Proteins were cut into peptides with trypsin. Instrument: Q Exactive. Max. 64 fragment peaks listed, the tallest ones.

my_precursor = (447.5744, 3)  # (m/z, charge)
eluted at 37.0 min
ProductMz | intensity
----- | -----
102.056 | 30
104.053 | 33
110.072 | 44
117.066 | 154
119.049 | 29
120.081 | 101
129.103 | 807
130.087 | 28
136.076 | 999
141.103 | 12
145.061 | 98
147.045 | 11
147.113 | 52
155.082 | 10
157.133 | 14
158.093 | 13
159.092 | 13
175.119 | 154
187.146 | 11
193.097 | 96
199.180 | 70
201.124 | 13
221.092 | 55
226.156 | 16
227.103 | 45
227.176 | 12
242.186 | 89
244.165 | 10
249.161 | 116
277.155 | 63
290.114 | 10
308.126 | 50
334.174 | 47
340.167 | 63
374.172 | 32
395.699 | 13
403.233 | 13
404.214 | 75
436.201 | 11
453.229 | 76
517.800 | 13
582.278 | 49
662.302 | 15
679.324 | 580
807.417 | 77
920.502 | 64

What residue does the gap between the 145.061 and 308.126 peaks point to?
The gap amounts to 163.065; the matching residue is tyrosine (Y) at residue mass 163.063.

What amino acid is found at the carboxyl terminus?
Arginine, R.

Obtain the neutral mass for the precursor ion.
1339.701 Da, which is the difference m/z − 1.00728 multiplied by 3.

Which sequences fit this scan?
{"SGYLLKPEFMR": 0.99}

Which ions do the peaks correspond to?
175.119: y1 +R, 453.229: y3 +FM, 582.278: y4 +E, 679.324: y5 +P, 340.167: y5^2+, 807.417: y6 +K, 404.214: y6^2+, 920.502: y7 +L, 145.061: b2 +SG, 308.126: b3 +Y, 158.093: y1-17, 436.201: y3-17, 662.302: y5-17, 395.699: y6-17^2+, 290.114: b3-18, 117.066: a2, 193.097: internal GY-28, 199.180: internal LL-28, 221.092: internal GY, 226.156: internal KP, 227.103: internal PE, 227.176: internal LL, 242.186: internal LK, 249.161: internal YL-28, 277.155: internal YL, 334.174: internal GYL, 374.172: internal PEF, 102.056: Imm-E, 104.053: Imm-M, 120.081: Imm-F, 136.076: Imm-Y

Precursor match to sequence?
Theory gives m/z 447.5726; the error is then +4.1 ppm.

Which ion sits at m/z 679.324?
m/z 679.324 is identified as y5, representing the last 5 residues (PEFMR), charge 1+.